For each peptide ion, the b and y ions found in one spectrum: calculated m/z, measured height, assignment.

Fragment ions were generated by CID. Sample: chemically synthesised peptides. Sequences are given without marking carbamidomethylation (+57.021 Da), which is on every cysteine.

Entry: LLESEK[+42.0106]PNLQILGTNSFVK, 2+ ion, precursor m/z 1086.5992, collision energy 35
1. 443.250=1 (b4)
2. 480.282=8 (y4)
3. 489.785=3 (y9++)
4. 553.814=1 (y10++)
5. 572.293=4 (b5)
6. 594.325=6 (y5)
7. 610.356=2 (y11++)
8. 654.364=1 (b11++)
9. 695.372=4 (y6)
10. 710.906=1 (b12++)
11. 715.904=5 (y13++)
12. 742.398=24 (b6)
13. 752.394=29 (y7)
14. 789.940=1 (b14++)
15. 800.956=11 (y14++)
16. 839.451=3 (b7)
17. 846.962=2 (b15++)
18. 865.478=24 (y8)
19. 890.478=2 (b16++)
20. 908.994=11 (y16++)
21. 953.494=6 (b8)
22. 973.515=21 (y17++)
23. 978.562=16 (y9)
24. 1013.546=13 (b18++)
25. 1030.057=7 (y18++)
26. 1066.578=8 (b9)
27. 1106.620=12 (y10)
28. 1194.636=7 (b10)
29. 1219.704=5 (y11)
30. 1307.721=14 (b11)
31. 1333.747=3 (y12)
32. 1420.805=17 (b12)
33. 1430.800=100 (y13)
34. 1477.826=3 (b13)
35. 1578.874=4 (b14)
36. 1600.906=11 (y14)
37. 1692.917=1 (b15)
38. 1729.948=3 (y15)
39. 1779.949=1 (b16)
40. 1816.980=2 (y16)

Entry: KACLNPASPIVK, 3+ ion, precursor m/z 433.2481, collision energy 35
1. 147.113=3 (y1)
2. 200.139=2 (b2)
3. 228.663=9 (y4++)
4. 237.131=3 (b4++)
5. 246.181=1 (y2)
6. 272.179=6 (y5++)
7. 294.152=43 (b5++)
8. 342.679=43 (b6++)
9. 356.224=100 (y7++)
10. 359.265=1 (y3)
11. 360.170=10 (b3)
12. 378.197=83 (b7++)
13. 413.245=9 (y8++)
14. 421.713=69 (b8++)
15. 456.318=15 (y4)
16. 473.254=10 (b4)
17. 526.781=1 (b10++)
18. 543.350=93 (y5)
19. 576.316=6 (b11++)
20. 585.321=2 (y11++)
21. 587.297=43 (b5)
22. 614.387=12 (y6)
23. 711.440=32 (y7)
24. 755.387=1 (b7)
25. 825.483=1 (y8)

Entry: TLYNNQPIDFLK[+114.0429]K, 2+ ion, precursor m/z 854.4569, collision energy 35
1. 378.202=2 (b3)
2. 389.251=9 (y2)
3. 492.245=3 (b4)
4. 502.335=8 (y3)
5. 606.288=5 (b5)
6. 608.838=2 (y9++)
7. 649.403=26 (y4)
8. 665.859=14 (y10++)
9. 734.347=17 (b6)
10. 747.391=40 (y11++)
11. 764.430=22 (y5)
12. 781.404=4 (b12++)
13. 803.933=2 (y12++)
14. 831.400=2 (b7)
15. 877.514=3 (y6)
16. 944.484=4 (b8)
17. 974.567=100 (y7)
18. 1059.510=8 (b9)
19. 1102.625=8 (y8)
20. 1206.579=2 (b10)
21. 1216.668=10 (y9)
22. 1319.663=3 (b11)
23. 1330.711=8 (y10)
24. 1493.775=3 (y11)
25. 1561.801=7 (b12)

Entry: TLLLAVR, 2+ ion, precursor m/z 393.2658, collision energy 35
1. 175.119=1 (y1)
2. 215.139=41 (b2)
3. 274.187=3 (y2)
4. 286.200=4 (y5++)
5. 328.223=17 (b3)
6. 345.224=14 (y3)
7. 441.307=8 (b4)
8. 458.309=27 (y4)
9. 512.344=3 (b5)
10. 571.393=100 (y5)
11. 611.413=1 (b6)

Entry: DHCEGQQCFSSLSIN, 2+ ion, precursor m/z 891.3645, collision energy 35
1. 333.177=7 (y3)
2. 413.124=1 (b3)
3. 428.156=1 (b7++)
4. 446.261=5 (y4)
5. 508.171=1 (b8++)
6. 533.293=5 (y5)
7. 542.166=8 (b4)
8. 581.706=4 (b9++)
9. 599.188=7 (b5)
10. 620.325=11 (y6)
11. 625.222=5 (b10++)
12. 668.738=5 (b11++)
13. 725.280=36 (b12++)
14. 727.246=23 (b6)
15. 767.393=16 (y7)
16. 768.796=57 (b13++)
17. 825.338=100 (b14++)
18. 833.851=77 (y14++)
19. 855.305=45 (b7)
20. 927.424=9 (y8)
21. 1015.336=19 (b8)
22. 1055.483=12 (y9)
23. 1162.404=51 (b9)
24. 1183.541=4 (y10)
25. 1240.563=7 (y11)
26. 1249.436=23 (b10)
27. 1336.468=14 (b11)
28. 1369.605=1 (y12)
29. 1449.552=38 (b12)
30. 1536.584=9 (b13)

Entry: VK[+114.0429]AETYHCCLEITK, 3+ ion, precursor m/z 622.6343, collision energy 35
1. 248.160=4 (y2)
2. 271.650=2 (b4++)
3. 342.214=7 (b2)
4. 361.245=4 (y3)
5. 413.251=2 (b3)
6. 462.220=2 (y7++)
7. 472.235=5 (b7++)
8. 490.287=2 (y4)
9. 530.749=13 (y8++)
10. 542.293=2 (b4)
11. 552.251=4 (b8++)
12. 612.281=4 (y9++)
13. 632.266=1 (b9++)
14. 643.341=1 (b5)
15. 662.805=11 (y10++)
16. 688.808=2 (b10++)
17. 727.326=7 (y11++)
18. 753.329=7 (b11++)
19. 762.845=63 (y12++)
20. 763.402=100 (y6)
21. 806.404=6 (b6)
22. 809.871=9 (b12++)
23. 860.395=5 (b13++)
24. 883.914=19 (y13++)
25. 923.432=12 (y7)
26. 943.463=1 (b7)
27. 1060.491=3 (y8)

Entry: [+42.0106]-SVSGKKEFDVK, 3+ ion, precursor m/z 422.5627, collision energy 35
1. 147.113=2 (y1)
2. 229.118=2 (b2)
3. 246.181=31 (y2)
4. 316.150=1 (b3)
5. 379.706=15 (b7++)
6. 475.769=6 (y8++)
7. 510.753=100 (b9++)
8. 519.285=13 (y9++)
9. 560.288=2 (b10++)
10. 568.819=12 (y10++)

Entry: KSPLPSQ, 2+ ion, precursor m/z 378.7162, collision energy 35
1. 147.076=15 (y1)
2. 216.134=8 (b2)
3. 234.108=6 (y2)
4. 262.166=1 (b5++)
5. 305.682=2 (b6++)
6. 313.187=11 (b3)
7. 331.161=100 (y3)
8. 426.271=94 (b4)
9. 444.245=6 (y4)
10. 523.324=9 (b5)
11. 541.298=11 (y5)
12. 610.356=27 (b6)
13. 628.330=4 (y6)

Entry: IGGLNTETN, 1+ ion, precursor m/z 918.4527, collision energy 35
1. 341.218=7 (b4)
2. 363.151=2 (y3)
3. 455.261=28 (b5)
4. 464.199=5 (y4)
5. 556.309=23 (b6)
6. 578.242=30 (y5)
7. 685.352=95 (b7)
8. 691.326=7 (y6)
9. 748.347=35 (y7)
10. 786.399=100 (b8)
11. 805.369=19 (y8)

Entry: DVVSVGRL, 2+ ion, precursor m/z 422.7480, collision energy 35
1. 132.102=3 (y1)
2. 215.103=51 (b2)
3. 288.203=5 (y2)
4. 314.171=41 (b3)
5. 315.700=20 (y6++)
6. 345.224=47 (y3)
7. 357.201=12 (b7++)
8. 365.235=2 (y7++)
9. 401.203=19 (b4)
10. 444.293=20 (y4)
11. 500.271=18 (b5)
12. 531.325=93 (y5)
13. 557.293=2 (b6)
14. 630.393=100 (y6)
15. 713.394=16 (b7)

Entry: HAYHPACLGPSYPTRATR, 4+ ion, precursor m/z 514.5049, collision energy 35
1. 175.119=1 (y1)
2. 209.103=10 (b2)
3. 255.116=5 (b4++)
4. 302.680=1 (y5++)
5. 303.643=11 (b5++)
6. 339.161=35 (b6++)
7. 347.204=2 (y3)
8. 350.189=6 (y9+++)
9. 351.206=5 (y6++)
10. 372.167=12 (b3)
11. 419.177=35 (b7++)
12. 432.738=2 (y7++)
13. 460.235=4 (y12+++)
14. 475.719=17 (b8++)
15. 484.556=4 (b13+++)
16. 504.229=14 (b9++)
17. 509.226=11 (b4)
18. 524.780=27 (y9++)
19. 553.291=87 (y10++)
20. 561.951=7 (y15+++)
21. 596.272=2 (b11++)
22. 609.833=69 (y11++)
23. 616.305=7 (y16+++)
24. 627.634=4 (b17+++)
25. 639.984=31 (y17+++)
26. 677.315=5 (b6)
27. 677.803=4 (b12++)
28. 689.848=100 (y12++)
29. 701.405=2 (y6)
30. 725.367=40 (y13++)
31. 726.330=11 (b13++)
32. 773.893=36 (y14++)

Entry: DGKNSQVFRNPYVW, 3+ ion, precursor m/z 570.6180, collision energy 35
1. 205.097=7 (y1)
2. 304.166=3 (y2)
3. 502.226=3 (b5)
4. 516.765=2 (b9++)
5. 703.844=17 (b12++)
6. 753.378=100 (b13++)